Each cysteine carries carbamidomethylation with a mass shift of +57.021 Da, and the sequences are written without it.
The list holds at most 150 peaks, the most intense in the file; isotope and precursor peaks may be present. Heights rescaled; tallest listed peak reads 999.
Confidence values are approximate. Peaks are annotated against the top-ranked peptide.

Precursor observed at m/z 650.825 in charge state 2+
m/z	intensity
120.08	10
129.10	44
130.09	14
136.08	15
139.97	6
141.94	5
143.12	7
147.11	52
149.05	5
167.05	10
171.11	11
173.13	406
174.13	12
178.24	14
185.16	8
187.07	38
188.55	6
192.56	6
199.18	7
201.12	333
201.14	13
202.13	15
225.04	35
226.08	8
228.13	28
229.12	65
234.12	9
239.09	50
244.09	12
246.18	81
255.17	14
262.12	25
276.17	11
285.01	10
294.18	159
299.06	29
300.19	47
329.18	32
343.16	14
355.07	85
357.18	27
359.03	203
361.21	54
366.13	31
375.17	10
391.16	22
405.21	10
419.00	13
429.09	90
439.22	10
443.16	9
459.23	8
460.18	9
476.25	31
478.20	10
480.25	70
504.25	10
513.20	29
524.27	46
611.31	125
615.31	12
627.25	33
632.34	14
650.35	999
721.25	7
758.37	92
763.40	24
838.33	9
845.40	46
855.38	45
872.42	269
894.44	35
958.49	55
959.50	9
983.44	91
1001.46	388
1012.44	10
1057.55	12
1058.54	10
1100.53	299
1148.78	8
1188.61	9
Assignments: 147.11: y1, 246.18: y2, 361.21: y3, 524.27: y4, 611.31: y5, 758.37: y6, 872.42: y7, 1001.46: y8, 1100.53: y9, 201.12: b2, 300.19: b3, 129.10: y1-H2O, 130.09: y1-NH3, 983.44: y8-H2O, 173.13: a2, 226.08: internal-EN-H2O, 229.12: internal-VE, 234.12: internal-NF-CO, 244.09: internal-EN, 262.12: internal-NF, 343.16: internal-VEN, 366.13: internal-SYD, 391.16: internal-ENF, 478.20: internal-ENFS, 513.20: internal-FSYD, 120.08: F immonium, 136.08: Y immonium, 174.13: a2 isotope, 202.13: b2 isotope
Top hit: SLVENFSYDVK
Probability: 0.99
Chemical formula: C59H89N13O20 | Theoretical neutral mass: 1299.6347 Da | Matched intensity: 52% | Order taken from the database: S1-L2

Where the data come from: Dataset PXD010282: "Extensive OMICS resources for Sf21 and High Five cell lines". Organisms in this study: Spodoptera frugiperda and Trichoplusia ni. Enzyme: trypsin. The peak lists were processed by MaxQuant, which moves fragments of known charge to their 1+ m/z.